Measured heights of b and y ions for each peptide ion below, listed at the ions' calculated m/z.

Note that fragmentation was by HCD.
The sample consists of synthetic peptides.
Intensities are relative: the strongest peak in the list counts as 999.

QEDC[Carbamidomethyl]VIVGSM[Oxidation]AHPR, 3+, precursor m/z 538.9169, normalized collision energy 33
175.1190|110 <y1>
205.1190|50 <y3^2>
240.6375|30 <y4^2>
258.1085|130 <b2>
272.1717|929 <y2>
314.1552|110 <y5^2>
357.6712|230 <y6^2>
373.1354|300 <b3>
386.1819|919 <y7^2>
409.2306|270 <y3>
435.7162|999 <y8^2>
480.2677|320 <y4>
492.2582|569 <y9^2>
533.1660|80 <b4>
541.7924|160 <y10^2>
621.8077|50 <y11^2>
627.3032|120 <y5>
632.2344|190 <b5>
679.3212|70 <y12^2>
714.3351|150 <y6>
743.8425|20 <y13^2>
745.3185|90 <b6>
771.3566|919 <y7>
870.4250|410 <y8>
901.4084|10 <b8>
983.5091|80 <y9>

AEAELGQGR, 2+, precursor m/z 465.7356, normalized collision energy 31
175.1190|30 <y1>
201.0870|759 <b2>
232.1404|60 <y2>
265.6559|20 <y5^2>
272.1241|160 <b3>
360.1990|40 <y3>
401.1667|50 <b4>
417.2205|649 <y4>
530.3045|639 <y5>
659.3471|380 <y6>
730.3842|999 <y7>
859.4268|40 <y8>

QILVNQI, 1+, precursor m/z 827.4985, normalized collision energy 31
242.1499|889 <b2>
260.1605|180 <y2>
355.2340|999 <b3>
374.2034|270 <y3>
454.3024|110 <b4>
568.3453|150 <b5>

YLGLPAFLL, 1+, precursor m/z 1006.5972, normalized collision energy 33
245.1860|90 <y2>
277.1547|430 <b2>
334.1761|999 <b3>
392.2544|100 <y3>
447.2602|110 <b4>
544.3130|20 <b5>
560.3442|539 <y5>
615.3501|50 <b6>
673.4283|20 <y6>
762.4185|100 <b7>
875.5026|20 <b8>

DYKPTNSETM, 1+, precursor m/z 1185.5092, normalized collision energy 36
150.0583|20 <y1>
251.1060|190 <y2>
380.1486|40 <y3>
407.1925|50 <b3>
504.2453|120 <b4>
581.2236|30 <y5>
605.2930|110 <b5>
682.2712|40 <y6>
719.3359|90 <b6>
779.3240|999 <y7>
806.3679|50 <b7>
907.4189|200 <y8>
935.4105|70 <b8>
1070.4823|90 <y9>

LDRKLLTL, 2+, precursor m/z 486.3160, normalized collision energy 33
132.1019|470 <y1>
229.1183|50 <b2>
233.1496|989 <y2>
313.7029|110 <b5^2>
346.2336|40 <y3>
370.2449|360 <b6^2>
372.2605|260 <y6^2>
385.2194|70 <b3>
420.7687|390 <b7^2>
429.7740|509 <y7^2>
513.3143|250 <b4>
626.3984|559 <b5>
739.4825|999 <b6>
840.5302|130 <b7>
858.5407|290 <y7>

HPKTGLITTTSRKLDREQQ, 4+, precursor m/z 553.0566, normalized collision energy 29
147.0764|140 <y1>
235.1190|60 <b2>
317.6872|80 <b6^2>
374.2292|80 <b7^2>
424.7531|20 <b8^2>
454.5759|20 <y11^3>
488.2585|160 <y12^3>
521.2831|20 <b5>
525.9531|60 <y13^3>
560.2787|40 <y4>
580.3126|40 <y9^2>
630.8364|160 <y10^2>
634.3671|160 <b6>
659.0359|40 <y17^3>
681.3602|420 <y11^2>
688.3834|20 <b18^3>
691.3868|260 <y18^3>
731.8840|999 <y12^2>
747.4512|40 <b7>
788.4261|160 <y13^2>
873.4789|20 <y15^2>
924.0027|80 <y16^2>

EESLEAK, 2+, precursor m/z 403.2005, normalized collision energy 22
147.1128|260 <y1>
218.1499|519 <y2>
259.0925|60 <b2>
274.1579|180 <y5^2>
347.1925|699 <y3>
460.2766|240 <y4>
547.3086|999 <y5>
676.3512|50 <y6>

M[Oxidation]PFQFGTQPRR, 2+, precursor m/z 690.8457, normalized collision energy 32
175.1190|999 <y1>
245.0954|100 <b2>
392.1638|166 <b3>
431.2381|100 <y7^2>
568.8016|400 <y9^2>
617.3280|533 <y10^2>
714.4006|200 <y6>
861.4689|300 <y7>
989.5275|300 <y8>
1136.5959|133 <y9>
1206.5724|100 <b10>

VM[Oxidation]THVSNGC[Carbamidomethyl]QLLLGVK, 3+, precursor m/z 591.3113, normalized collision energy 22
147.1128|330 <y1>
246.1812|60 <y2>
247.1111|90 <b2>
265.1891|10 <y5^2>
292.6467|30 <b5^2>
303.2027|480 <y3>
321.7311|50 <y6^2>
336.1627|60 <b6^2>
348.1588|10 <b3>
385.7604|160 <y7^2>
393.1842|100 <b7^2>
416.2867|430 <y4>
421.6949|270 <b8^2>
465.7757|220 <y8^2>
485.2177|70 <b4>
494.2864|120 <y9^2>
501.7102|430 <b9^2>
529.3708|919 <y5>
551.3079|60 <y10^2>
565.7395|679 <b10^2>
584.2861|170 <b5>
594.8239|70 <y11^2>
622.2816|430 <b11^2>
642.4549|999 <y6>
644.3581|40 <y12^2>
671.3181|100 <b6>
678.8235|230 <b12^2>
712.8876|20 <y13^2>
735.3656|110 <b13^2>
763.4114|240 <y14^2>
770.5134|859 <y7>
785.3610|180 <b7>
813.4105|110 <b15^2>
836.9291|160 <y15^2>
842.3825|250 <b8>
930.5441|110 <y8>
987.5656|90 <y9>
1002.4131|150 <b9>
1101.6085|40 <y10>
1130.4717|70 <b10>
1188.6405|20 <y11>
1243.5558|10 <b11>
1356.6399|10 <b12>